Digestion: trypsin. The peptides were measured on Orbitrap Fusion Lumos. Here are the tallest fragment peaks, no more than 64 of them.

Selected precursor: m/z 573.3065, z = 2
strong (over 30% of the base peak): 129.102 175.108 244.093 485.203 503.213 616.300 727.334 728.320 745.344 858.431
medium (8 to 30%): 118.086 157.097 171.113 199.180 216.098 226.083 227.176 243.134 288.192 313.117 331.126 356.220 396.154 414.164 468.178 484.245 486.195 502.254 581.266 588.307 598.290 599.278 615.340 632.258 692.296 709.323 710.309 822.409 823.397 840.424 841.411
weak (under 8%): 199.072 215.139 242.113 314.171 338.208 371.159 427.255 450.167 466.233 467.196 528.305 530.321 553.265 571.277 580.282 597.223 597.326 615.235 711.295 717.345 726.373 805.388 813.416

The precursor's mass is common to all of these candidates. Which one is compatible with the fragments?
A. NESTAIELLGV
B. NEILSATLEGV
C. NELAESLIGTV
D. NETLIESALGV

NESTAIELLGV, choice A. Count of matched b and y ions: 10 for A, 3 for B, 2 for C and 5 for D.

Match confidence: 0.99
Peak assignments: 118.086: y1, 157.097: y2-H2O, 171.113: int(LG), 175.108: y2, 199.180: int(LL-CO), 215.139: int(IE-CO), 216.098: a2, 226.083: b2-H2O, 227.176: int(LL), 243.134: int(IE), 244.093: b2, 288.192: y3, 313.117: b3-H2O, 314.171: int(AIE), 331.126: b3, 338.208: int(IEL-H2O), 356.220: int(IEL), 414.164: b4-H2O, 427.255: int(AIEL), 485.203: b5-H2O, 503.213: b5, 530.321: y5, 598.290: b6-H2O, 599.278: b6-NH3, 616.300: b6, 717.345: a7, 727.334: b7-H2O, 728.320: b7-NH3, 745.344: b7, 840.424: b8-H2O, 841.411: b8-NH3, 858.431: b8